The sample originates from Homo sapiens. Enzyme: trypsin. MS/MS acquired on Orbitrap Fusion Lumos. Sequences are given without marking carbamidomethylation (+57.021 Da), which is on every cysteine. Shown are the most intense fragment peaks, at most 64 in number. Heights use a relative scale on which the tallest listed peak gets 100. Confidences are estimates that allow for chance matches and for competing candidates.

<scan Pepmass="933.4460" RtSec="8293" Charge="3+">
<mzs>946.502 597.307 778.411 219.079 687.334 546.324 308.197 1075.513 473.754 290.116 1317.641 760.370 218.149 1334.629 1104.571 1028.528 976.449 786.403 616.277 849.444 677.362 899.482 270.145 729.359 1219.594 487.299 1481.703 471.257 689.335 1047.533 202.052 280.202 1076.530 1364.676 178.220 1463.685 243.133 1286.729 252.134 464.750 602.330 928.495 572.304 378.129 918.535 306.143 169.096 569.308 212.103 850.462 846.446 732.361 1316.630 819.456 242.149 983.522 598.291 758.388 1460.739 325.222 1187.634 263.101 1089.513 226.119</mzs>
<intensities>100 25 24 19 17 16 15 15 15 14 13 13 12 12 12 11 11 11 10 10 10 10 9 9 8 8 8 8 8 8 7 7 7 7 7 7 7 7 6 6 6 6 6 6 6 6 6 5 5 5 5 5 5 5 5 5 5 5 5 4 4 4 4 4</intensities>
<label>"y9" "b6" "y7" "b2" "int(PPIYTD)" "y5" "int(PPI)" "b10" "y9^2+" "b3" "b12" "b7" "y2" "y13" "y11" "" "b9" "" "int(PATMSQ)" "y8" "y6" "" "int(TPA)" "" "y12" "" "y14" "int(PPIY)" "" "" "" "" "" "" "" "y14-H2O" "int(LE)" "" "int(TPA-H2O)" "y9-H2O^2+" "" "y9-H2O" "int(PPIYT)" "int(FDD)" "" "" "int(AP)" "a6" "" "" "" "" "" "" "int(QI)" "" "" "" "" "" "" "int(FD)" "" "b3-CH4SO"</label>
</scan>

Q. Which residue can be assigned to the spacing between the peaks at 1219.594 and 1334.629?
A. gap=115.035; residue=aspartate (D); residue mass=115.027

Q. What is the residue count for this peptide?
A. It contains 26 residues.

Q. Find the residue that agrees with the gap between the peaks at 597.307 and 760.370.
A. Delta = 163.063; match: tyrosine (Y) (residue mass 163.063).

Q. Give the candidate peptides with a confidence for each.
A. AM[Oxidation]APPIYTDVLEFDDGTPATMSQIAK
ID confidence: 99%

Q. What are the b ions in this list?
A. b2, b3, b6, b7, b9, b10 and b12.

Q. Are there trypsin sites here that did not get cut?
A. None present.

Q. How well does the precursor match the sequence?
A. Computed m/z 933.4470, giving -1.0 ppm error.